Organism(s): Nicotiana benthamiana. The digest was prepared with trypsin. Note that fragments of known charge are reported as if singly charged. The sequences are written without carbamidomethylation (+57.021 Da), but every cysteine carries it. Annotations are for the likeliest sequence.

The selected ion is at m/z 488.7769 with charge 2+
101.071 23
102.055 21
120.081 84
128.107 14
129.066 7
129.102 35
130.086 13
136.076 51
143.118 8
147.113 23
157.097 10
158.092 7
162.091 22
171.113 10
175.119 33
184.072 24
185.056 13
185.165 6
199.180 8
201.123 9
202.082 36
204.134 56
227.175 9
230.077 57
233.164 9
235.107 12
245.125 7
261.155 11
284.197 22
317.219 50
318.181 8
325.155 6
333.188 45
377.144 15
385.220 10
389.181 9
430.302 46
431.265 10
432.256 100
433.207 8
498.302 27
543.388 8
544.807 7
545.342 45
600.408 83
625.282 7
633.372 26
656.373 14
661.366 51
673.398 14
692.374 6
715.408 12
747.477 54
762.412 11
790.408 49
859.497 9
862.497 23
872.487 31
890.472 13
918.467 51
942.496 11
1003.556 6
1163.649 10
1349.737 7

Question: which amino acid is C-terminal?
K = lysine.

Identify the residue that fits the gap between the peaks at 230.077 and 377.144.
The match is phenylalanine (F): gap 147.067, residue mass 147.068.

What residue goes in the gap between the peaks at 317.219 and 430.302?
Difference 113.083, in line with leucine or isoleucine (L/I) (residue mass 113.084).

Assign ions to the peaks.
Imm-F at 120.081; y1-H2O at 129.102; y1-NH3 at 130.086; y1 at 147.113; a2 at 202.082; y2 at 204.134; b2 at 230.077; int. GII at 284.197; y3 at 317.219; int. FGI at 318.181; b3 at 377.144; y4 at 430.302; int. FGII at 431.265; int. DFGI at 433.207; y5 at 543.388; y6 at 600.408; y7 at 747.477; y8 at 862.497

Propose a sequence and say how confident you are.
1. NDFGIIIGK, 99%

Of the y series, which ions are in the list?
y1, y2, y3, y4, y5, y6, y7 and y8.

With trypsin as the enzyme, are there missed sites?
There are none.

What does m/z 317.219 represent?
Ion y3 is the peak at m/z 317.219: the last 3 residues (IGK), charge 1+.

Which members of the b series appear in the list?
b2 and b3.